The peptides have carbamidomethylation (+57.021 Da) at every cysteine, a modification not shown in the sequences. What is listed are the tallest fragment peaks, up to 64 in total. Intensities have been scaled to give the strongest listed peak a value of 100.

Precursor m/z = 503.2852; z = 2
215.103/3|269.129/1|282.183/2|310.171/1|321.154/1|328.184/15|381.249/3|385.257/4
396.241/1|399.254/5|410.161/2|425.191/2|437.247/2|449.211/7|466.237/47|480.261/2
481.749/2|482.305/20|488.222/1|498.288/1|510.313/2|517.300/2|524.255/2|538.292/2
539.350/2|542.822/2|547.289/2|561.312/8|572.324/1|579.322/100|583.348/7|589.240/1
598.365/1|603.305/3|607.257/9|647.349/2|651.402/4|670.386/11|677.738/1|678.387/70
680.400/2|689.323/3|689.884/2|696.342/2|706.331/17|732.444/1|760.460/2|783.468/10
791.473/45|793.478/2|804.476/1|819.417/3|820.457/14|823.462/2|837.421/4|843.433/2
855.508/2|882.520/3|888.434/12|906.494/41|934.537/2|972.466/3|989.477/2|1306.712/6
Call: VDLVIGAYR [99%]
Calculated mass: 1004.5655 Da | Error: -9.6 ppm | Share of listed intensity explained: 62% | Bonds covered: 5 of 8 | Protein: Aspartate aminotransferase (PDIGIT_LOCUS10634, A0A9W4XXC9) | Position in protein: 70-78 | Taxon: Periconia digitata
Fragment ions: 466.237 [y4] | 579.322 [y5] | 678.387 [y6] | 791.473 [y7] | 396.241 [y7++] | 906.494 [y8] | 215.103 [b2] | 328.184 [b3] | 321.154 [y2-NH3] | 449.211 [y4-NH3] | 310.171 [b3-H2O]
Probably mixed in: EAWTHVISTPPLR (3+), giving 482.305 [y4] | 583.348 [y5] | 670.386 [y6] | 783.468 [y7] | 837.421 [b7] | 1306.712 [y11]

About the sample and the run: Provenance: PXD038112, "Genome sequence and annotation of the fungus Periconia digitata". Taxonomy: Periconia digitata. Digest: trypsin. Mass spectrometer used: timsTOF Pro.